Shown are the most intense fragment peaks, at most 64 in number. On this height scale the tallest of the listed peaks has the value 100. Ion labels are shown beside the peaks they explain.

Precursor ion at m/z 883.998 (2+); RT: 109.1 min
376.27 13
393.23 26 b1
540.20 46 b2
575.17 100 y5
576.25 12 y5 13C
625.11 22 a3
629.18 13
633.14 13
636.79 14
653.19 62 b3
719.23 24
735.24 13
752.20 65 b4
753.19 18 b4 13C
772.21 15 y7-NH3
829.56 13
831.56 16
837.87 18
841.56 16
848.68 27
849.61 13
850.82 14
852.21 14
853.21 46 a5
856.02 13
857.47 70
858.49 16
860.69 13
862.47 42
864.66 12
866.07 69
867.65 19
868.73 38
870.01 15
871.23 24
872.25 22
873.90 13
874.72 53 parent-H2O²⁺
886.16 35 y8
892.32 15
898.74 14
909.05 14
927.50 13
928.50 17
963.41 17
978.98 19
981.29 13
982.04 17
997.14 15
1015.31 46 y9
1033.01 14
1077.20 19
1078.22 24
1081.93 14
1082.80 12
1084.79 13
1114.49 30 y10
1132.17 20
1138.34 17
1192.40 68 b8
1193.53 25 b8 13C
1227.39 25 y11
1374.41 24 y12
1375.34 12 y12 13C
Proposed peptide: (tmt)-YFLVEPVDTLSVR, secure, 99%
Modified residues: a TMT 6/10/11-plex tag on the N-terminus
Chemical formula: C80[13C]4H132N17[15N]O23
Calculated mass: 1765.9817 Da
Share of listed intensity explained: 46%
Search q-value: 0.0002
Protein match: Neogenin (Neo1, P97798)
Residues: 65-77
Species: Mus musculus
Neutral mass: 1765.981 Da
Residues the ladder does not order: P6-D8, T9-R13

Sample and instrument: organism=Mus musculus. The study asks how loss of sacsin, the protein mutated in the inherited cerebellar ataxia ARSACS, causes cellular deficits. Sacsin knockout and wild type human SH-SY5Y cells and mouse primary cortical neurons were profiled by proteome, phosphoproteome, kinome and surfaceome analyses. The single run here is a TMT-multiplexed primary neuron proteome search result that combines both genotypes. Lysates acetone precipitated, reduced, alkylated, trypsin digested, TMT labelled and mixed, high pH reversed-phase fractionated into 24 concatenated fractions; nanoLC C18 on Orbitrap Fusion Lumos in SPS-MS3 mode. The enzyme used for digestion was trypsin. Fragmentation was carried out by CID. Expect fragment mass errors of up to 0.5 m/z.